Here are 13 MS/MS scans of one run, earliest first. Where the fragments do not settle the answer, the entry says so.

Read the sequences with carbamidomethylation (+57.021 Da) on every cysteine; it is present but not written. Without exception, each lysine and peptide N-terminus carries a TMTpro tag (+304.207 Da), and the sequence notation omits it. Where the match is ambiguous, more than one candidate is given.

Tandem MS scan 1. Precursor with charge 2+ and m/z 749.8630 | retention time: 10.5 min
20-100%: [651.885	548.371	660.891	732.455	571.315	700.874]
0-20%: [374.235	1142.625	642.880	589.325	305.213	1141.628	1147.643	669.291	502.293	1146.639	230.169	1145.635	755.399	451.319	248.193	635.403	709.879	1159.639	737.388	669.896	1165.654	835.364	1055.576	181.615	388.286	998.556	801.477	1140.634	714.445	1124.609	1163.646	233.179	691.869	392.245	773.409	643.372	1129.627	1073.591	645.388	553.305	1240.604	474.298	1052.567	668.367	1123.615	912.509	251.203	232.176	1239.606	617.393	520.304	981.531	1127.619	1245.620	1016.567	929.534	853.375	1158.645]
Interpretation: S(+79.97)QS(+79.97)PSPK, 0.99
Intensity explained: 31%
Source protein: Protein SCAF11 (SCAF11, Q99590)
Location: 830-836
Neutral mass: 1497.711 Da
Matched peaks: 548.371: y2, 732.455: y4, 700.874: prec-H3PO4++, 305.213: tag ion, 669.291: b3-H3PO4, 502.293: b2-H3PO4, 451.319: y1, 635.403: y3, 801.477: y5-H3PO4, 714.445: y4-H2O, 617.393: y3-H2O, 929.534: y6-H3PO4, 853.375: b5-H3PO4

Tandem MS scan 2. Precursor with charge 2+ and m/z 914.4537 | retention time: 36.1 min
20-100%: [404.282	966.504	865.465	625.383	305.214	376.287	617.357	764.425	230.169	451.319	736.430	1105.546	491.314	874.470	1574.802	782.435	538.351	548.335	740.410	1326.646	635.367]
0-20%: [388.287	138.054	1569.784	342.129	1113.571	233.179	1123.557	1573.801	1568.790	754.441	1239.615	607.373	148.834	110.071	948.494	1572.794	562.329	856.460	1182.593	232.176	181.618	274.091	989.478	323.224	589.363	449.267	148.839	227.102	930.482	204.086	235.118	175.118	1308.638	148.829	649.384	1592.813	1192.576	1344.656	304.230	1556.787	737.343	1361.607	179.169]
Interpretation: VSGS(+79.97)FPEDSSK, 0.99
Intensity explained: 61%
Source protein: Syntaxin-7 (STX7, O15400)
Location: 128-138
Neutral mass: 1826.893 Da
Matched peaks: 404.282: b1, 966.504: y6, 865.465: prec-H3PO4++, 625.383: y3, 305.214: tag ion, 376.287: a1, 617.357: b4-H3PO4, 764.425: b5-H3PO4, 451.319: y1, 1105.546: b8-H3PO4, 491.314: b2, 538.351: y2, 548.335: b3, 740.410: y4, 1326.646: y10-H3PO4, 342.129: PED internal, 1113.571: y7, 1239.615: y9-H3PO4, 607.373: y3-H2O, 948.494: y6-H2O, 1182.593: y8-H3PO4, 227.102: PE internal, 1192.576: b9-H3PO4

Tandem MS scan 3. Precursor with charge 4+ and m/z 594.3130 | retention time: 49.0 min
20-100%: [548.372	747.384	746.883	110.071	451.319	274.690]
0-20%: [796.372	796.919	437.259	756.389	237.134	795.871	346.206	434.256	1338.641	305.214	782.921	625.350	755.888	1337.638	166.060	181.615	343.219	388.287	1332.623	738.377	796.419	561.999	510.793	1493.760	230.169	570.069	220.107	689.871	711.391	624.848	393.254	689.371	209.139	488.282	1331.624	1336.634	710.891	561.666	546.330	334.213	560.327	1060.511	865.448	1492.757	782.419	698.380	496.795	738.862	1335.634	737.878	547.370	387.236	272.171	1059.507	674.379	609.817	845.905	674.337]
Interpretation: ETRIS(+79.97)FVEEDVHPK, 0.98
Intensity explained: 71%
Source protein: Protein ELYS (AHCTF1, Q8WYP5)
Location: 1228-1241
Neutral mass: 2373.223 Da
Matched peaks: 548.372: y2, 747.384: b10-H3PO4++ isotope, 746.883: b10-H3PO4++, 110.071: Imm-H, 451.319: y1, 274.690: y2++, 796.372: b10++ isotope, 437.259: b5-H3PO4++, 237.134: VH internal, 795.871: b10++, 346.206: b3++, 434.256: b1, 305.214: tag ion, 343.219: y3++, 796.419: b11-H3PO4++, 510.793: b6-H3PO4++, 1493.760: b10-H3PO4 isotope, 689.871: b9-H3PO4++ isotope, 624.848: b8-H3PO4++, 689.371: b9-H3PO4++, 209.139: VH-CO internal, 560.327: b7-H3PO4++, 1492.757: b10-H3PO4, 674.379: b3-NH3

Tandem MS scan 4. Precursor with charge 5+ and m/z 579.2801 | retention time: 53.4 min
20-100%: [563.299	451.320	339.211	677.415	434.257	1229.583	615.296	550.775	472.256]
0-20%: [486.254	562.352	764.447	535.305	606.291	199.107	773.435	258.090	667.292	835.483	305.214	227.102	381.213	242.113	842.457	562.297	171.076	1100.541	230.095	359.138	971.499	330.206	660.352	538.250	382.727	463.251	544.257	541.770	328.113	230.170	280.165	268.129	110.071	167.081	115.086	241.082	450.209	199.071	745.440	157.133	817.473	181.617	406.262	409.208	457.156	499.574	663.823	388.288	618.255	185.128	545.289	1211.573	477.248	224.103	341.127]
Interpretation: EEPLS(+79.97)EEEPCTSTAIASPEK, 0.99
Intensity explained: 67%
Source protein: Nucleolar protein 58 (NOP58, Q9Y2X3)
Location: 498-517
Neutral mass: 2891.364 Da
Matched peaks: 563.299: b2, 451.320: y1, 339.211: y3++, 677.415: y3, 434.257: b1, 1229.583: b8-H3PO4, 562.352: y2-H2O, 764.447: y4, 535.305: a2, 199.107: EP-CO internal, 773.435: b4, 258.090: PC internal, 835.483: y5, 305.214: tag ion, 227.102: EP internal, 842.457: b5-H3PO4, 1100.541: b7-H3PO4, 230.095: PC-CO internal, 359.138: PCT internal, 971.499: b6-H3PO4, 330.206: y3-H2O++, 660.352: b3, 382.727: y4++, 745.440: a4, 157.133: AI-CO internal, 817.473: y5-H2O, 406.262: a1, 618.255: PCTSTA internal, 185.128: AI internal, 545.289: b2-H2O, 341.127: PCT-H2O internal

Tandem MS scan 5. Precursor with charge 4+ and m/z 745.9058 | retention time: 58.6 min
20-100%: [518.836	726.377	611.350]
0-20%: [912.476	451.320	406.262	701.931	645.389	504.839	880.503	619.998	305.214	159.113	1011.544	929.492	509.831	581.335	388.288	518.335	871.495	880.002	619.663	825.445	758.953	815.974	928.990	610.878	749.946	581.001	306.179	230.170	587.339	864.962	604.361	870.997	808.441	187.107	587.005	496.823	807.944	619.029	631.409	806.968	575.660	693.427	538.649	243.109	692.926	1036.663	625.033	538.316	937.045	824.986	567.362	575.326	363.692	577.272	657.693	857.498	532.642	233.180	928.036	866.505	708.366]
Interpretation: TPTKPSS(+79.97)LNNQLVSVDCK, 0.85; alternatively TPTKPS(+79.97)SLNNQLVSVDCK, 0.15
Positional isomers that this scan does not fully resolve.
Intensity explained: 74%
Source protein: Cysteine-rich motor neuron 1 protein (CRIM1, Q9NZV1)
Location: 975-992
Neutral mass: 2979.594 Da
Matched peaks, assuming the first: 518.836: b4++, 726.377: y3, 611.350: y2, 912.476: y5, 451.320: y1, 406.262: b1, 701.931: b8-H3PO4++, 645.389: b7-H3PO4++, 880.503: b11-H3PO4++ isotope, 305.214: tag ion, 159.113: VS-CO internal, 1011.544: y6, 929.492: b11++ isotope, 509.831: b4-H2O++, 880.002: b11-H3PO4++, 825.445: y4, 758.953: b9-H3PO4++, 815.974: b10-H3PO4++, 928.990: b11++, 610.878: b6++, 306.179: y2++, 864.962: b10++, 604.361: b3, 808.441: b9++ isotope, 187.107: VS internal, 807.944: b9++, 631.409: PTK internal, 243.109: NQ internal, 1036.663: b4, 567.362: b5++, 363.692: y3++, 708.366: y3-H2O

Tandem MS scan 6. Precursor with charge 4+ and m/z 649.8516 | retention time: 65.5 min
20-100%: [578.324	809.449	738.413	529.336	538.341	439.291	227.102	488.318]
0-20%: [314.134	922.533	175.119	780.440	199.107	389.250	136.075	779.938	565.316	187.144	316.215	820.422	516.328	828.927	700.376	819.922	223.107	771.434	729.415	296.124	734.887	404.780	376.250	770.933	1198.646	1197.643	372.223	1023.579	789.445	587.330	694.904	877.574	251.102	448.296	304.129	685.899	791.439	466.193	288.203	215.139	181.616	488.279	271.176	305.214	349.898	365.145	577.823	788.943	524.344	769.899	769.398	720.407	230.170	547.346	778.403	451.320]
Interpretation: AKS(+79.97)PTPESSTIASYVTLR, 0.95
Intensity explained: 74%
Source protein: Pleckstrin homology domain-containing family A member 5 (PLEKHA5, Q9HAU0)
Location: 853-870
Neutral mass: 2595.377 Da
Matched peaks: 578.324: b5-H2O++, 809.449: y7, 738.413: y6, 538.341: b5-H3PO4++, 439.291: b3-H3PO4++, 227.102: PE internal, 488.318: y4, 314.134: PES internal, 922.533: y8, 175.119: y1, 199.107: PT internal, 389.250: y3, 136.075: Imm-Y, 187.144: TI-CO internal, 828.927: b10-H2O++, 700.376: b7++, 223.107: SY-CO internal, 296.124: PES-H2O internal, 734.887: b8-H2O++, 404.780: b2++, 376.250: b1, 1198.646: y11 isotope, 1197.643: y11, 372.223: y3-NH3, 1023.579: y9, 789.445: b10-H3PO4++ isotope, 587.330: b5++, 694.904: b8-H3PO4++, 877.574: b3-H3PO4, 251.102: SY internal, 791.439: y7-H2O, 288.203: y2, 215.139: TI internal, 488.279: b3++, 271.176: y2-NH3, 305.214: tag ion, 788.943: b10-H3PO4++, 720.407: y6-H2O, 778.403: b9-H2O++

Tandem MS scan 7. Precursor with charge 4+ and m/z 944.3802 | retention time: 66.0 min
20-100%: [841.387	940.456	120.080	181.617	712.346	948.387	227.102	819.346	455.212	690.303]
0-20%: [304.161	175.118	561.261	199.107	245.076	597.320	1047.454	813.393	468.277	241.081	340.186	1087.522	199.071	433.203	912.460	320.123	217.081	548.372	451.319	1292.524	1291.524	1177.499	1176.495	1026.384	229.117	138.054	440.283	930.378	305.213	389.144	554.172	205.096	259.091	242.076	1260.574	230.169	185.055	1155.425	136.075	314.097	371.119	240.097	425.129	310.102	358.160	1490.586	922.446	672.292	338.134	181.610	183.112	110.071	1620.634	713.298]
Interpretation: YEDEVFGDS(+79.97)EPELDEESEDEVEEEQEER, 0.75; alternatively YEDEVFGDSEPELDEES(+79.97)EDEVEEEQEER, 0.25
Positional isomers that this scan does not fully resolve.
Source protein: Ras GTPase-activating protein-binding protein 2 (G3BP2, Q9UN86)
Location: 133-160
Neutral mass: 3773.492 Da
Matched peaks, assuming the first: 841.387: b4, 940.456: b5, 120.080: Imm-F, 712.346: b3, 948.387: y7, 227.102: EP internal, 819.346: y6, 455.212: PELD internal, 690.303: y5, 304.161: y2, 175.118: y1, 561.261: y4, 199.107: EP-CO internal, 245.076: ED internal, 597.320: b2, 1047.454: y8, 813.393: a4, 468.277: b1, 241.081: EE-H2O internal, 340.186: PEL internal, 1087.522: b6, 199.071: ES-H2O internal, 433.203: y3, 912.460: a5, 320.123: FGD internal, 217.081: ES internal, 1292.524: y10 isotope, 1291.524: y10, 1177.499: y9 isotope, 1176.495: y9, 229.117: EV internal, 440.283: a1, 930.378: y7-H2O, 305.213: tag ion, 205.096: FG internal, 259.091: EE internal, 136.075: Imm-Y, 358.160: ELD internal, 922.446: b5-H2O, 672.292: y5-H2O, 713.298: PELDEE internal

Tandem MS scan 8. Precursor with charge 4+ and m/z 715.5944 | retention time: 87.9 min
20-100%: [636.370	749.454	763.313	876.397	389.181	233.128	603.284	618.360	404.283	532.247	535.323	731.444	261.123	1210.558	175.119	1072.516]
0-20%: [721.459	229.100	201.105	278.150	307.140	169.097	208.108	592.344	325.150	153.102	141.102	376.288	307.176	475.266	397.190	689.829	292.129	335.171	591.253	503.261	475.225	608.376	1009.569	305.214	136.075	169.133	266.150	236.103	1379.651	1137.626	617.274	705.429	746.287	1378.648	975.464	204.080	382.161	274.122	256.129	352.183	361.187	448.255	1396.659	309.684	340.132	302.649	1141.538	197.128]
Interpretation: VMTIPYQPMPASS(+79.97)PVICAGGQDR, 0.90; alternatively VMTIPYQPMPAS(+79.97)SPVICAGGQDR, 0.10
Positional isomers that this scan does not fully resolve.
Intensity explained: 80%
Source protein: Poly(rC)-binding protein 1 (PCBP1, Q15365)
Location: 178-200
Neutral mass: 2858.348 Da
Matched peaks, assuming the first: 636.370: b3, 749.454: b4, 763.313: y7, 876.397: y8, 389.181: PYQ internal, 233.128: PY-CO internal, 603.284: y6, 618.360: b3-H2O, 404.283: b1, 532.247: y5, 535.323: b2, 731.444: b4-H2O, 261.123: PY internal, 175.119: y1, 1072.516: y10, 721.459: a4, 229.100: PM internal, 201.105: PM-CO internal, 169.097: PA internal, 141.102: PA-CO internal, 376.288: a1, 397.190: PMPA internal, 292.129: YQ internal, 475.225: y4, 608.376: a3, 1009.569: b6, 305.214: tag ion, 136.075: Imm-Y, 169.133: PV-CO internal, 1137.626: b7, 617.274: PYQPM internal, 746.287: y7-NH3, 975.464: y9, 382.161: y7++, 274.122: IC internal, 256.129: PAS internal, 1396.659: y14-H3PO4, 1141.538: y11-H3PO4, 197.128: PV internal

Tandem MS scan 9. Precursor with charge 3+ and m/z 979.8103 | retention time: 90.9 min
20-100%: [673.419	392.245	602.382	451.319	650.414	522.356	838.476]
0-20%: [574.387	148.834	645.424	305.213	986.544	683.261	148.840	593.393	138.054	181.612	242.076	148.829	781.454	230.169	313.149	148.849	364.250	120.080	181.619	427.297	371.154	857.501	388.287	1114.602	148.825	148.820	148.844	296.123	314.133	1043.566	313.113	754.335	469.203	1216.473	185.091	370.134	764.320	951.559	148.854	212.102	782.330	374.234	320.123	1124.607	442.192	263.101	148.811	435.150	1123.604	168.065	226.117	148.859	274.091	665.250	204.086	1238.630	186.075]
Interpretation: SPLAPSEGAGS(+79.97)DVFDGDLGMGAAK, 0.99
Intensity explained: 71%
Source protein: Receptor tyrosine-protein kinase erbB-2 (ERBB2, P04626)
Location: 1073-1096
Neutral mass: 2936.409 Da
Matched peaks: 673.419: b4, 392.245: b1, 602.382: b3, 451.319: y1, 650.414: y4, 522.356: y2, 838.476: y6, 574.387: a3, 645.424: a4, 305.213: tag ion, 986.544: b7, 593.393: y3, 781.454: y5, 364.250: a1, 120.080: Imm-F, 371.154: PSEG internal, 857.501: b6, 1114.602: b9, 296.123: PSE-H2O internal, 314.133: PSE internal, 1043.566: b8, 185.091: PS internal, 951.559: y7, 320.123: FDG internal, 1124.607: y9 isotope, 442.192: PSEGA internal, 263.101: FD internal, 435.150: FDGD internal, 1123.604: y9, 1238.630: y10

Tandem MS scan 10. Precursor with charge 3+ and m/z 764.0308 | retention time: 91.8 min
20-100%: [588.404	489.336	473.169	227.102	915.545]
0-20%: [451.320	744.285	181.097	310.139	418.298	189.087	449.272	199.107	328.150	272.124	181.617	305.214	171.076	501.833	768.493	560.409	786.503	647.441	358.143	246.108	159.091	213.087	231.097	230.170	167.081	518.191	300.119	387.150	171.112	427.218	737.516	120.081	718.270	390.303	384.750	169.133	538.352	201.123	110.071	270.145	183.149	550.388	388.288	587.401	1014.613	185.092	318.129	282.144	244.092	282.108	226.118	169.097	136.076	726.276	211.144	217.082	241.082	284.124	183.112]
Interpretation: LAVPTEVSTEVPEMDTS(+79.97)T, 0.45; alternatively LAVPTEVSTEVPEMDT(+79.97)ST, 0.15; alternatively LAVPTEVS(+79.97)TEVPEMDTST, 0.10; alternatively LAVPTEVSTEVPEMDTST(+79.97), 0.10; alternatively something else, 0.20
Positional isomers that this scan does not fully resolve.
Source protein: Zinc finger protein 593 (ZNF593, O00488)
Location: 117-134
Neutral mass: 2289.071 Da
Matched peaks, assuming the first: 588.404: b3, 489.336: b2, 473.169: PEMD internal, 915.545: b6, 310.139: PTE-H2O internal, 418.298: b1, 189.087: y2-H3PO4, 328.150: PTE internal, 305.214: tag ion, 768.493: b5-H2O, 560.409: a3, 786.503: b5, 358.143: PEM internal, 300.119: STE-H2O internal, 427.218: VPTE internal, 390.303: a1, 1014.613: b7, 318.129: STE internal

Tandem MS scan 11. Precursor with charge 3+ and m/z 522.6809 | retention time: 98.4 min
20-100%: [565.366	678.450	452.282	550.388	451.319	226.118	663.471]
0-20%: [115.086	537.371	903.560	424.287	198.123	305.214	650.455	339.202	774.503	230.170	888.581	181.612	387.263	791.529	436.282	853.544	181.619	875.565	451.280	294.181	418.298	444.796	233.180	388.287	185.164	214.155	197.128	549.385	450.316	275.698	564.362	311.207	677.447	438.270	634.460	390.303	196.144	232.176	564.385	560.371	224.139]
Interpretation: FIIPQIVK, 0.99
Intensity explained: 89%
Source protein: L-lactate dehydrogenase B chain (LDHB, P07195)
Location: 120-127
Neutral mass: 1565.021 Da
Matched peaks: 565.366: b2, 678.450: b3, 452.282: b1, 550.388: y2, 451.319: y1, 226.118: PQ internal, 663.471: y3, 537.371: a2, 903.560: b5, 424.287: a1, 198.123: PQ-CO internal, 305.214: tag ion, 650.455: a3, 339.202: IPQ internal, 774.503: y4-NH3, 888.581: y5, 791.529: y4, 436.282: y5-NH3++, 875.565: a5, 444.796: y5++, 275.698: y2++, 438.270: PQIV internal

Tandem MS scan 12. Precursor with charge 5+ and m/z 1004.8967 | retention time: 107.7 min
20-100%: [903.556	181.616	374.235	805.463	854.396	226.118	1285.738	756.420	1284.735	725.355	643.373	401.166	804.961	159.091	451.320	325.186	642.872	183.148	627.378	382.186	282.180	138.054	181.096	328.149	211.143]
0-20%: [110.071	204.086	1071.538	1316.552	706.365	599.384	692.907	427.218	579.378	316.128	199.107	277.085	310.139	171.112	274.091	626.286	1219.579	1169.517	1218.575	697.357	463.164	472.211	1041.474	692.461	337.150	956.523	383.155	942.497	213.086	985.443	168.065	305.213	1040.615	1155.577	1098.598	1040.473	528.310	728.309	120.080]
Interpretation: S(+79.97)PGVEWEM(+15.99)PLATDSPTSDPTEVVNGISSQPQVPFHPNLQK, 0.90
Intensity explained: 79%
Source protein: Dynamin-binding protein (DNMBP, Q6XZF7)
Location: 387-426
Neutral mass: 5019.447 Da
Matched peaks: 903.556: y5, 805.463: y11++ isotope, 854.396: b5, 226.118: QP internal, 1285.738: y8 isotope, 756.420: b5-H3PO4, 1284.735: y8, 725.355: b4, 643.373: y8++ isotope, 401.166: TDSP internal, 804.961: y11++, 159.091: Imm-W, 451.320: y1, 325.186: PQV internal, 642.872: y8++, 183.148: PL-CO internal, 627.378: b4-H3PO4, 382.186: PFH internal, 282.180: PLA internal, 181.096: PT-H2O internal, 328.149: PTE internal, 211.143: PL internal, 110.071: Imm-H, 1071.538: b7-H3PO4, 1316.552: b8, 706.365: PQVPFH internal, 427.218: PTEV internal, 579.378: y2, 316.128: EW internal, 199.107: PT internal, 277.085: EM(+15.99) internal, 310.139: PTE-H2O internal, 171.112: GI internal, 626.286: b3, 1219.579: b8-H3PO4 isotope, 1169.517: b7, 1218.575: b8-H3PO4, 697.357: a4, 463.164: WEM(+15.99) internal, 472.211: b1, 692.461: y3, 942.497: b6-H3PO4, 213.086: DP internal, 305.213: tag ion, 1040.615: y6, 1040.473: b6, 528.310: b3-H3PO4, 120.080: Imm-F

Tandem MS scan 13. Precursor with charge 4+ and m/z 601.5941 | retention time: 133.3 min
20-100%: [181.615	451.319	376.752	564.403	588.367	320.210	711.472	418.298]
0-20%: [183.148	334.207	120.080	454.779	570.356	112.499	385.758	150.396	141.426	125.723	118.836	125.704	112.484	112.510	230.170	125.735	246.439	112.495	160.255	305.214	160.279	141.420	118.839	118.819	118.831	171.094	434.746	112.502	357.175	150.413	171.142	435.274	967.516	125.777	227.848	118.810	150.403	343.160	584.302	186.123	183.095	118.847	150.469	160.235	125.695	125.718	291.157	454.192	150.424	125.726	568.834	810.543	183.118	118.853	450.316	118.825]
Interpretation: LST(+79.97)PIAGLDNINVFLK, 0.70; alternatively LS(+79.97)TPIAGLDNINVFLK, 0.20
Positional isomers that this scan does not fully resolve.
Source protein: LIM domain only protein 7 (LMO7, Q8WWI1)
Location: 115-130
Neutral mass: 2402.347 Da
Matched peaks, assuming the first: 451.319: y1, 564.403: y2, 588.367: b3-H3PO4, 711.472: y3, 418.298: b1, 120.080: Imm-F, 305.214: tag ion, 357.175: AGLD internal, 967.516: b6, 343.160: LDN internal, 810.543: y4

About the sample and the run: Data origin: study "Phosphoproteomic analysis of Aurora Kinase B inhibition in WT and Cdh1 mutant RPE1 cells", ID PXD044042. Source species: Homo sapiens. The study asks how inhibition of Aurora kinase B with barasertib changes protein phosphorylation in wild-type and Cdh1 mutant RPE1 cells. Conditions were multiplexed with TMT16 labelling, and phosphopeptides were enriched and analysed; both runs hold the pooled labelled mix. Urea lysis, reduction/alkylation, LysC/trypsin digestion, TMT16 labelling, pooling, Fe-NTA phosphopeptide enrichment, StageTip desalting; hrMS2 on Orbitrap Eclipse (flow-through fractionated by basic reverse phase for RTS-SPS-MS3). Recorded for this sample: strain: RPE1; material: cells; tmt mix: wild type and Cdh1 mutant, barasertib and untreated. Enzymatic digestion was performed using trypsin. The mass spectrometer used was Orbitrap Eclipse, with HCD as the fragmentation method.